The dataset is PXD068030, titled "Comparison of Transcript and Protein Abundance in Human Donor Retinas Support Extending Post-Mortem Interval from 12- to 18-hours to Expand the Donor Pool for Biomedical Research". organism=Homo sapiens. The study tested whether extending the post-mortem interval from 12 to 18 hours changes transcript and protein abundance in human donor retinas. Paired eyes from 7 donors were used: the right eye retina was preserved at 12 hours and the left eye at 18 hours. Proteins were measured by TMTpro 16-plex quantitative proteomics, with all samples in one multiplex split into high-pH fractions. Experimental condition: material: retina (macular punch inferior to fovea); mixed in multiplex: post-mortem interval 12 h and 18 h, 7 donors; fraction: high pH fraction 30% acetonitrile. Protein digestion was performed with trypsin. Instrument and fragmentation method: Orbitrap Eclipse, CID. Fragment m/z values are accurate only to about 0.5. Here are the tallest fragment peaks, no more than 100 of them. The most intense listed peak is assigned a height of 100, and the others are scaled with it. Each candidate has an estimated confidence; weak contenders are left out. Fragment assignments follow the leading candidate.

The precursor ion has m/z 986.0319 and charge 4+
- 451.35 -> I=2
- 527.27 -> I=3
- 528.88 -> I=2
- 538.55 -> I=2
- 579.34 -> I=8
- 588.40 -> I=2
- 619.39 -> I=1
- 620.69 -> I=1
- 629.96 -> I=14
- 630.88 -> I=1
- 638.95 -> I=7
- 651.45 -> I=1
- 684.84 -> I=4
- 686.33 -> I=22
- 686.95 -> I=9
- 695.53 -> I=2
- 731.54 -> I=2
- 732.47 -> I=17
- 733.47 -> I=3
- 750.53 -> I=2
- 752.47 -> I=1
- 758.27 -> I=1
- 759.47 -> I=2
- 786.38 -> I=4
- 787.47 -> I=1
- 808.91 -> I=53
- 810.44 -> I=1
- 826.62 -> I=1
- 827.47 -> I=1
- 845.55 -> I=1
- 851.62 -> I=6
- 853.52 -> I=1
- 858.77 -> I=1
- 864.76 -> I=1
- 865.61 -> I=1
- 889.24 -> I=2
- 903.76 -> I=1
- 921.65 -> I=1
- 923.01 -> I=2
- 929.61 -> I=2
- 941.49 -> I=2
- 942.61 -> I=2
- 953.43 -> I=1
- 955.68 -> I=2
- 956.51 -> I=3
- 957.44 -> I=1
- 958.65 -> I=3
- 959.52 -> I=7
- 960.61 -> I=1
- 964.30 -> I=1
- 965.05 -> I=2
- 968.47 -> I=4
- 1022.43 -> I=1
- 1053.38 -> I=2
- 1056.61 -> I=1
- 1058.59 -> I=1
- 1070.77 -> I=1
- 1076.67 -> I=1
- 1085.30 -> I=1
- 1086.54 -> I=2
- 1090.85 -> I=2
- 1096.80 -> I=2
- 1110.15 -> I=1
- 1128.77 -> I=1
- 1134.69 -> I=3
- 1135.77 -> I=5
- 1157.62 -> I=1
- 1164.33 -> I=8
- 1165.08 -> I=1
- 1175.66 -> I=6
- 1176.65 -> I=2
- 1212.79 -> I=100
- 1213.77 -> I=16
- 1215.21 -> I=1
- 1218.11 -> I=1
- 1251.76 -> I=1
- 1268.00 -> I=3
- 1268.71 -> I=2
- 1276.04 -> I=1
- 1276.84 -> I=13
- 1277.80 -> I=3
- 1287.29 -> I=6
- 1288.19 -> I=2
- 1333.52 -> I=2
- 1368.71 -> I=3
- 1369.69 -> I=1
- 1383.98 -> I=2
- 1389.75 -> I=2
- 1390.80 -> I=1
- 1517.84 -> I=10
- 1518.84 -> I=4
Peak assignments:
579.34 b8-H2O^2
629.96 b9-H2O^2
684.84 y9^2
732.47 b4
733.47 b4 isotope
808.91 y17^3
941.49 y5
942.61 y5 isotope
1135.77 y15^2
1164.33 y16^2
1175.66 b8
1176.65 b8 isotope
1212.79 y17^2
1276.84 y18^2 or b9
1287.29 b19^2
1368.71 y9
1369.69 y9 isotope
1383.98 y20^2
1389.75 b10
1390.80 b10 isotope
1517.84 b11
1518.84 b11 isotope
Match: [TMTpro]-VTNLPC[Carbamidomethyl]SVTLQPGPEDAGK[TMTpro]PC[Carbamidomethyl]GIDFEVK[TMTpro], 99%
Mods: a TMTpro tag on the N-terminus, carbamidomethylation on C6, a TMTpro tag on K19, carbamidomethylation on C21 and a TMTpro tag on K28 | Molecular formula: C155[13C]21H285N37[15N]6O53S2 | Matched intensity: 61% | Bonds covered: 8 of 27 | Protein's organism: Homo sapiens | Observed mass: 3940.098 Da | Cleavage: one end was not made by the enzyme | Stretches of unproven order: V1-L4, P5-V8, T9-L10, P14-K19, P20-I23, D24-K28